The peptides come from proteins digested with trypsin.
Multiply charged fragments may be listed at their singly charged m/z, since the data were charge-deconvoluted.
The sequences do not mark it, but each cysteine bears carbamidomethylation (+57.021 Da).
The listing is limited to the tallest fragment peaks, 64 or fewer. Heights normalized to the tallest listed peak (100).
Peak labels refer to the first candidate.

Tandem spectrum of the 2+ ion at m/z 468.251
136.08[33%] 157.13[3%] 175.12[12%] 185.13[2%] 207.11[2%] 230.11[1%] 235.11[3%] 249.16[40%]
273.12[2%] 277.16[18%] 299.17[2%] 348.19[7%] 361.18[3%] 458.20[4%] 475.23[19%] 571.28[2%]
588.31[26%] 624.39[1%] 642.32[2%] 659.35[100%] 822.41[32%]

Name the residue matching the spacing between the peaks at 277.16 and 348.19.
The gap is 71.03, which matches alanine (A), residue mass 71.04.

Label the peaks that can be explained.
175.12 is y1, 361.18 is y3, 475.23 is y4, 588.31 is y5, 659.35 is y6, 822.41 is y7, 277.16 is b2, 348.19 is b3, 273.12 is y2-NH3, 458.20 is y4-NH3, 571.28 is y5-NH3, 642.32 is y6-NH3, 249.16 is a2, 157.13 is internal-AL-CO, 185.13 is internal-AL, 207.11 is internal-YA-CO, 235.11 is internal-YA, 299.17 is internal-ALN, 136.08 is immonium Y

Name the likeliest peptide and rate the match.
LYALNADR
Conf.: 99%
Next best: nothing close